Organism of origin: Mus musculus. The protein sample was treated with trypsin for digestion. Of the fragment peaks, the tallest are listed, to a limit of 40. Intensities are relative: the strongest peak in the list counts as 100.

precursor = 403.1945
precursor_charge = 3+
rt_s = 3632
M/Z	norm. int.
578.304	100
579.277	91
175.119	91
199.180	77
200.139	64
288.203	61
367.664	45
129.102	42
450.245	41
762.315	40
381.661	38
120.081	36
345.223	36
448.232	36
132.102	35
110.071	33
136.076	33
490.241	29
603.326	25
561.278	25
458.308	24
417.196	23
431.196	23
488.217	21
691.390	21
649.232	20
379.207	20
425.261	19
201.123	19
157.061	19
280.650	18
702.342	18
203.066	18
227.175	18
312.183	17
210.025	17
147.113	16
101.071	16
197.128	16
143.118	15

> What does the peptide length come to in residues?
The peptide has 11 residues.

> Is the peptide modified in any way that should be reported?
None.

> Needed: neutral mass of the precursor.
That works out to 1206.562 Da: (m/z − 1.00728) × 3.

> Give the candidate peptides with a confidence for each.
SDDHHGLVNTL (99%)

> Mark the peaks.
762.315 (b7), 381.661 (b7²⁺), 132.102 (y1), 110.071 (imm(H)), 431.196 (b8²⁺), 488.217 (b9²⁺), 649.232 (b6), 203.066 (b2)

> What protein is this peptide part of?
Sodium-dependent neutral amino acid transporter B(0)AT1 (Slc6a19, Q9D687), residues 613 to 623.

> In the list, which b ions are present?
b2, b6, b7, b8 and b9.

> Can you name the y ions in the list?
y1.

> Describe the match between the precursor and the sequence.
Since the calculated m/z is 403.1949, the error works out to -1.0 ppm.